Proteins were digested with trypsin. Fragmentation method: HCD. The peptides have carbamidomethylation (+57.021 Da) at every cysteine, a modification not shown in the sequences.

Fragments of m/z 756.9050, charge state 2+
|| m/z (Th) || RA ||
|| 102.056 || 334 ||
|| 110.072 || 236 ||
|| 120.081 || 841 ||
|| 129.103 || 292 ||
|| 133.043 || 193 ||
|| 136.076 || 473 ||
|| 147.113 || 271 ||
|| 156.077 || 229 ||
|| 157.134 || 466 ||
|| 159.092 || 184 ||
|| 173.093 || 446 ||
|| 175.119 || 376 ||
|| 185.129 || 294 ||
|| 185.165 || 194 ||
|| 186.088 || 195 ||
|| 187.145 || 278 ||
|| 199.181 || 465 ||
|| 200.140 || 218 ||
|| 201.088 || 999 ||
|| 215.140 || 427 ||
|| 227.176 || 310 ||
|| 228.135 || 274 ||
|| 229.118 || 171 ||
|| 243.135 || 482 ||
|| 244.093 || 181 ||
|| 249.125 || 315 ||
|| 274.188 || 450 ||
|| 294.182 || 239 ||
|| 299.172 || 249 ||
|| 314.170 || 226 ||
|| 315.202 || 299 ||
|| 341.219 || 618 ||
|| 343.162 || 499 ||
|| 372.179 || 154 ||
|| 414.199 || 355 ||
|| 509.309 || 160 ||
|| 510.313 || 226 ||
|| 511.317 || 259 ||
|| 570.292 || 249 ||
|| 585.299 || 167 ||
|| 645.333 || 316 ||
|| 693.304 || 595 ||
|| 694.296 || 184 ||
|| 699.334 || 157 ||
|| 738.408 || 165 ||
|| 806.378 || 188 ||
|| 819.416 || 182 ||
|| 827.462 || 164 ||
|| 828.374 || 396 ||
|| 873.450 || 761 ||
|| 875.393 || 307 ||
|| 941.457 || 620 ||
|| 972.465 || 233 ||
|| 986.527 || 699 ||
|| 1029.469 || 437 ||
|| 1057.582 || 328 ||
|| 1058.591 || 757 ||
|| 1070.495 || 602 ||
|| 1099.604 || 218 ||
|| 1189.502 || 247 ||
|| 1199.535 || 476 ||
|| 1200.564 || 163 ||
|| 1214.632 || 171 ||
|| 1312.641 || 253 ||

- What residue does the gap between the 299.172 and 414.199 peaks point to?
  Gap: 115.027 | Match: aspartate (D) | Residue mass: 115.027

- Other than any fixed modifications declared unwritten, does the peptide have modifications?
  No, nothing to report.

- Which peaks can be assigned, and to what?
  y1 +R = 175.119, y2 +V = 274.188, y6 = 645.333, y8 +DL = 873.450, y9 +I = 986.527, y10 +L = 1099.604, y11 +D = 1214.632, b2 +AI = 185.129, b3 +N = 299.172, b4 +D = 414.199, a2 = 157.134

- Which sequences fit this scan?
  AINDLIDLAQGDVR, 99%

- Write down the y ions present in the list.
  y1, y2, y6, y8, y9, y10 and y11.

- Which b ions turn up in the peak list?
  b2, b3 and b4.